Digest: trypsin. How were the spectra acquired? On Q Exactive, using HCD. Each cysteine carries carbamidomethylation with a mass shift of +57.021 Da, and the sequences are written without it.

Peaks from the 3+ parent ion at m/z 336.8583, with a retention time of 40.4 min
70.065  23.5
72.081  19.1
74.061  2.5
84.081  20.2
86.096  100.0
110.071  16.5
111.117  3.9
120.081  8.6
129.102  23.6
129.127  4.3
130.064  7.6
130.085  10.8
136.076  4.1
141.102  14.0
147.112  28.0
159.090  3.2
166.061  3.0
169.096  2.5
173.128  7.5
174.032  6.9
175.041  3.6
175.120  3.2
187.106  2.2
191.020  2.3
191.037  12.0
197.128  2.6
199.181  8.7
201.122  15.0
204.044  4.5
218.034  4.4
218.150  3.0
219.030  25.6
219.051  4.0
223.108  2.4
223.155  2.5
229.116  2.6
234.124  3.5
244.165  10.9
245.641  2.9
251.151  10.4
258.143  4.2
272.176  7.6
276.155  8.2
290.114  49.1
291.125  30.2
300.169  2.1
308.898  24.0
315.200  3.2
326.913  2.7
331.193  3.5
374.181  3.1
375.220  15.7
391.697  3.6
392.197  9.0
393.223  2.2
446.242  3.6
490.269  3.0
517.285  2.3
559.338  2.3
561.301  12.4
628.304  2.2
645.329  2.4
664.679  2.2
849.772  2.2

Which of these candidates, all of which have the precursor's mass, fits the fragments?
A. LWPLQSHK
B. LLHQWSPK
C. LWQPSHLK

Pick B, LLHQWSPK. Matching the b and y ions to the spectrum gives 3 for A, 7 for B and 3 for C.

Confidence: firm
Peaks accounted for: P immonium 70.065; y1++ 74.061; K-NH3 immonium 84.081; L/I immonium 86.096; H immonium 110.071; y1-H2O 129.102; y1-NH3 130.085; y1 147.112; W immonium 159.090; a2 199.181; y2 244.165; y3 331.193; y6++ 391.697; y4 517.285; y5-NH3 628.304; y5 645.329